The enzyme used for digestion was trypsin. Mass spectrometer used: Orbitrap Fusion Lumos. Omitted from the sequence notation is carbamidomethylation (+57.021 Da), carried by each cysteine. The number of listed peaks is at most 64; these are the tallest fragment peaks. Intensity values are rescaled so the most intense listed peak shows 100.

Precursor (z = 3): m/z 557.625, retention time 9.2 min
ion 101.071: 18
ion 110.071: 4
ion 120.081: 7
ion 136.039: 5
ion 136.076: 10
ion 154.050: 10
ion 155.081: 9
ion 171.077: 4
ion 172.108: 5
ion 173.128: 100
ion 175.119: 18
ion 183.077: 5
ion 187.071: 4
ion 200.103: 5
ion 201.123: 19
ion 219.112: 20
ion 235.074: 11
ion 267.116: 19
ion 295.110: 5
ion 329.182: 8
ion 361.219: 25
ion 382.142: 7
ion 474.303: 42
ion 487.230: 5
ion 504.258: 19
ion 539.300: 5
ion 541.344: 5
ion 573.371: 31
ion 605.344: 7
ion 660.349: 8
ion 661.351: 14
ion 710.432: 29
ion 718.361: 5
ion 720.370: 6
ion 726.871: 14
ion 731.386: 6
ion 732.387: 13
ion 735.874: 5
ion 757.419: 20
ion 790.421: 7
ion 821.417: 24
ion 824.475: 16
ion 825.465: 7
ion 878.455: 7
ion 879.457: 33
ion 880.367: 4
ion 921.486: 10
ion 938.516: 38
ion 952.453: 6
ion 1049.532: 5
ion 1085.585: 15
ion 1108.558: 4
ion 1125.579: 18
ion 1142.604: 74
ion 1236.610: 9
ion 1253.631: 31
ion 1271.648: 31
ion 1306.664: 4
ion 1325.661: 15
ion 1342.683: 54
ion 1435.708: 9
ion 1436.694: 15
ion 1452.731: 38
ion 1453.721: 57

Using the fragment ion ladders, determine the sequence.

The precursor, m/z 557.625 with charge state 3+, has neutral mass 1669.853 Da.

y series, C-terminal end first, starting from the mass of water plus a proton (19.018):
y1 175.119: +156.101 = R
y3 361.219: +186.100 = a mass that would fit S + V
y4 474.303: +113.084 = L/I
y5 573.371: +99.068 = V
y6 710.432: +137.061 = H
y7 824.475: +114.043 = N
y8 938.516: +114.041 = N
y9 1085.585: +147.069 = F
y10 1142.604: +57.019 = G
y11 1271.648: +129.044 = E
y12 1342.683: +71.035 = A
From: last y ion; to: whole peptide (MH+); difference: 328.18 = a gap, left open

Here is the b series, read from the N-terminus and starting from a proton (1.007):
b2 201.123: +200.116 = a mass that would fit L/I + S, or T + V
b3 329.182: +128.059 = Q

Sequence with mass gaps: [200.116 Da]QAEGFNNHVL[186.100 Da]R. Any L could be I.

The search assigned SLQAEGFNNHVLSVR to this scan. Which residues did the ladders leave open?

The gap of 200.116 is SL, calculated 200.116.
The gap of 186.100 is SV, calculated 186.100.
Peptide mass: 1669.854 Da (calculated).

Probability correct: 99%
Ions assigned: [(101.07, "Imm-Q"), (110.07, "Imm-H"), (120.08, "Imm-F"), (172.11, "y3-H2O^2"), (173.13, "a2"), (175.12, "y1"), (187.07, "internal EG"), (200.10, "internal QA"), (201.12, "b2"), (329.18, "b3"), (361.22, "y3"), (474.30, "y4"), (573.37, "y5"), (710.43, "y6"), (726.87, "y13-H2O^2"), (735.87, "y13^2"), (824.48, "y7"), (921.49, "y8-NH3"), (938.52, "y8"), (1085.59, "y9"), (1125.58, "y10-NH3"), (1142.60, "y10"), (1253.63, "y11-H2O"), (1271.65, "y11"), (1325.66, "y12-NH3"), (1342.68, "y12"), (1452.73, "y13-H2O"), (1453.72, "y13-NH3")]